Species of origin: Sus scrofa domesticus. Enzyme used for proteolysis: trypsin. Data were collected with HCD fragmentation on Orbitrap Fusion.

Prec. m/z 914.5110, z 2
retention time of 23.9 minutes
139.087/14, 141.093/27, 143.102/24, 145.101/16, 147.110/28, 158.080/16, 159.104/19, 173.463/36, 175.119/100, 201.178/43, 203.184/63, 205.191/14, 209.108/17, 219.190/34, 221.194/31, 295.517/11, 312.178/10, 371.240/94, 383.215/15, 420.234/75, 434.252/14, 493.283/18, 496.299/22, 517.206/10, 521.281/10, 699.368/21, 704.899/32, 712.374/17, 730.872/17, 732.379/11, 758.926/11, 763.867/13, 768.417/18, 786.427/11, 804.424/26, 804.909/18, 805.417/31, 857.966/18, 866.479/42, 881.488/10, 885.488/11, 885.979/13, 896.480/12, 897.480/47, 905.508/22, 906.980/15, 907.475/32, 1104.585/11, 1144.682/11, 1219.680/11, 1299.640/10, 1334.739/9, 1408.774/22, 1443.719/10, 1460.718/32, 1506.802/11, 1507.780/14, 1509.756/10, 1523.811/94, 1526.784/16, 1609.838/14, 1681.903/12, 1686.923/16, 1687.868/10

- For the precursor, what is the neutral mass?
  Multiplying (m/z − 1.00728) by 2 gives a neutral mass of 1827.007 Da.

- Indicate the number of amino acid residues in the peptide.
  Residue count: 10.

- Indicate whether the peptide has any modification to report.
  Yes, this peptide has an iTRAQ 8-plex tag on the N-terminus and an iTRAQ 8-plex tag on K4.

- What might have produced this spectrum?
  - (itraq8)-DTYK(itraq8)SEIAHR (confident)

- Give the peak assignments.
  {"y1": 175.119, "y2": 312.178, "y3": 383.215, "y4": 496.299, "y6": 712.374, "y7": 1144.682, "y9": 1408.774, "y9^2": 704.899, "b1": 420.234, "b2": 521.281, "b8^2": 758.926, "parent-H2O^2": 905.508}

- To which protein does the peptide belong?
  Albumin (ALB, P08835), residues 25 to 34; the same sequence is also encoded elsewhere (other genes: 14).

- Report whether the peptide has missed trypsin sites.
  The chain stayed uncut after K4, which makes 1.